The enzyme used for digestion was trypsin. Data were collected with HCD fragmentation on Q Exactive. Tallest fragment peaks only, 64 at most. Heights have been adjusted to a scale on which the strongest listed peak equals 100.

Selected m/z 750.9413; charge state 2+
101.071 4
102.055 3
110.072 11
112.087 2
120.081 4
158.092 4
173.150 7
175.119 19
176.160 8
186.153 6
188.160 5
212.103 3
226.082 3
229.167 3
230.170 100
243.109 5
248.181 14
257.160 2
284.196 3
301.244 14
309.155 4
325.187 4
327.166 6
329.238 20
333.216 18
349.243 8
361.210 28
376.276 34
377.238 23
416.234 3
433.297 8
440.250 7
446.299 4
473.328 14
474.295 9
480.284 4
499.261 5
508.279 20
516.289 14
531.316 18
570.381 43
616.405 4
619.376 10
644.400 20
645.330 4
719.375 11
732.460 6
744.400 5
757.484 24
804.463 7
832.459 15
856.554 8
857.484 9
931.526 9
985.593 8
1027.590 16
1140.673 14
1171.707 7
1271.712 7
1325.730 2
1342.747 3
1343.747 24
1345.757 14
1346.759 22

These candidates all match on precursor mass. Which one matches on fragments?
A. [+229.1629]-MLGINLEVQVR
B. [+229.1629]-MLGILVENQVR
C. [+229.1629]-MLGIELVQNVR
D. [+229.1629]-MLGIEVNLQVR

Answer: B

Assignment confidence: very high
Fragment assignments: 175.119: y1 | 516.289: y4 | 645.330: y5 | 744.400: y6 | 857.484: y7 | 1027.590: y9 | 1140.673: y10 | 361.210: b1 | 474.295: b2 | 531.316: b3 | 644.400: b4 | 757.484: b5 | 856.554: b6 | 985.593: b7 | 158.092: y1-NH3 | 257.160: y2-NH3 | 499.261: y4-NH3 | 333.216: a1 | 446.299: a2 | 616.405: a4 | 284.196: internal LGI | 101.071: immonium Q | 102.055: immonium E | 112.087: immonium R-NH3 | 230.170: tag ion